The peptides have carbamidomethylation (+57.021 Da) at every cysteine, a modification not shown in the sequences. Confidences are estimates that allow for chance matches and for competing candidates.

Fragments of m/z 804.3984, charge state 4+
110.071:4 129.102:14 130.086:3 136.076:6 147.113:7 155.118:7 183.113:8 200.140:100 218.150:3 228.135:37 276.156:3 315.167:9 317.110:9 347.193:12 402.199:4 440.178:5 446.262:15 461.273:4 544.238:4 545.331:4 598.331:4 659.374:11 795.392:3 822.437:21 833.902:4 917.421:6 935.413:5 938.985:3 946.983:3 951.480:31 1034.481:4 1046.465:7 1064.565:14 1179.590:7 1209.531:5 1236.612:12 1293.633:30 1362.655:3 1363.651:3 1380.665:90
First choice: KIESENTDEYIILHNIQDKDW[Dioxidation]HSGVAK
Certainty: less likely, 35%
Other candidates: anything else, more likely than not, 65%
Neutral mass: 3213.564 Da
Explained peaks: y1 (147.113), y2 (218.150), y5 (461.273), y6 (598.331), y14^2+ (833.902), y16^2+ (946.983), b8 (917.421), b9 (1046.465), b10 (1209.531), y1-H2O (129.102), y1-NH3 (130.086), y2-H2O (200.140), immonium H (110.071), immonium Y (136.076)

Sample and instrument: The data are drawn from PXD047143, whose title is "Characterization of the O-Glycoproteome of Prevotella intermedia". The biological source of the sample is Prevotella intermedia ATCC 25611 = DSM 20706. Recorded for this sample: strain: ATCC 25611. enzyme=trypsin. The instrument used was Orbitrap Fusion Lumos.